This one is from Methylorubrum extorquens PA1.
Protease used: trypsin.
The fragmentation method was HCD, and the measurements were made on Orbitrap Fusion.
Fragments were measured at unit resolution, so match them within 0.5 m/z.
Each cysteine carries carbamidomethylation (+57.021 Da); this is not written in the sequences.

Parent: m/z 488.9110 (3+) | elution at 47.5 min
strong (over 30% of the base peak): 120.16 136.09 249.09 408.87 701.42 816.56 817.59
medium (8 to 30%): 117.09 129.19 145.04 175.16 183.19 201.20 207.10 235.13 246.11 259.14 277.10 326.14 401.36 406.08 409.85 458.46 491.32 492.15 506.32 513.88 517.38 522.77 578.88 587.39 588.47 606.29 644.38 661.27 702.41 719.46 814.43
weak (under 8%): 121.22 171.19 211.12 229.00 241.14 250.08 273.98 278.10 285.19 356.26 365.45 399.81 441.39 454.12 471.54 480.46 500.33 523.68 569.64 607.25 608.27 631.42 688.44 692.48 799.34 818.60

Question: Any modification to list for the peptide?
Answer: Nope.

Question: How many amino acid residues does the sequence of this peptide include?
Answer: It has 13 residues.

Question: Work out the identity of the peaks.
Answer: 491.32 y4 | 606.29 y5 | 719.46 y6 | 816.56 y7 | 408.87 y7(2+) | 458.46 y8(2+) | 522.77 y9(2+) | 587.39 y10(2+) | 661.27 y11(2+) | 145.04 b2 | 129.19 y1-H2O | 285.19 y2-H2O | 117.09 a2 | 120.16 F immonium | 492.15 y4 iso1 | 607.25 y5 iso1

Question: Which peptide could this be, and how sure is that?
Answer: GSFEEVPLDGMRK
Certainty: 0.99

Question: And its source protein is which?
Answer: Acetyltransferase component of pyruvate dehydrogenase complex (pdhC, Q8KTE7), residues 237 to 249 (shared; other genes: 2).

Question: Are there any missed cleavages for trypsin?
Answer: 1, namely after R12.